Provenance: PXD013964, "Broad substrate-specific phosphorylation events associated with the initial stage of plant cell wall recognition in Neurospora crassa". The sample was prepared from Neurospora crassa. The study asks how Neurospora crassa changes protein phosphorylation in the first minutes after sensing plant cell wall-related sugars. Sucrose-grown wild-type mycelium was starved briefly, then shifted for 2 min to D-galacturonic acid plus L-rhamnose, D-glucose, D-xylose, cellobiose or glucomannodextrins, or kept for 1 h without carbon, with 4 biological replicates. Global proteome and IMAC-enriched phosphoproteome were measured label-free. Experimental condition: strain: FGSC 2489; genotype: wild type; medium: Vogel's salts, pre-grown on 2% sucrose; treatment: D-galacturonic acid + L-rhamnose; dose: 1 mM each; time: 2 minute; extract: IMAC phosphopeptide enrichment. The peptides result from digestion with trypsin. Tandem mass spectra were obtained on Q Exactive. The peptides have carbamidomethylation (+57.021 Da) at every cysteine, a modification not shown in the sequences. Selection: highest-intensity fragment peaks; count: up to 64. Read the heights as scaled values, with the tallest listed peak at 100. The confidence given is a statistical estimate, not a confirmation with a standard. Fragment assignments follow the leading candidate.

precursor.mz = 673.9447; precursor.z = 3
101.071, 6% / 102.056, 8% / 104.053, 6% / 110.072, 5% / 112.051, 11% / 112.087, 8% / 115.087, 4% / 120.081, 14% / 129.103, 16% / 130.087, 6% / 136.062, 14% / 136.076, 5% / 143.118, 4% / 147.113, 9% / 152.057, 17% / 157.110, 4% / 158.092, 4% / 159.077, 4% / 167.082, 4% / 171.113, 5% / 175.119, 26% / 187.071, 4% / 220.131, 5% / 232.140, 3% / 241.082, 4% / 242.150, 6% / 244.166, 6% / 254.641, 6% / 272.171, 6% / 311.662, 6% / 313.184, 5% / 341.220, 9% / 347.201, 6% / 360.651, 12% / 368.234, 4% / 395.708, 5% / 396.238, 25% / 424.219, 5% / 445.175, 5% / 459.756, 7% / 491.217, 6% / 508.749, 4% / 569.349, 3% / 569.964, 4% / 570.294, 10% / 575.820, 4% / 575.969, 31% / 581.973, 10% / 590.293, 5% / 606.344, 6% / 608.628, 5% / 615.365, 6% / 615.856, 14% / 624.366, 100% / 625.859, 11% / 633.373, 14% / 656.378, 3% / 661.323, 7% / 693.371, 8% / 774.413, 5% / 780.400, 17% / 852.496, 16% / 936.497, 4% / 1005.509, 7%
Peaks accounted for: 175.12 is y1, 606.34 is y5, 693.37 is y6, 780.40 is y7, 936.50 is y9, 157.11 is b2^2, 158.09 is y1-17, 1005.51 is y10-98, 220.13 is b4-98^2, 360.65 is b6-98^2, 112.09 is imm R-17, 120.08 is imm F
Peptide: RRGS(+79.97)S(+79.97)NVS(+79.97)GVSSGFLNR, 0.95
Formula: C72H125N28O34P3 | Monoisotopic mass: 2018.8126 Da | Organism: Neurospora crassa | Observed mass: 2018.812 Da | Residues the ladder does not order: G3-S8, G9-V10, G13-N16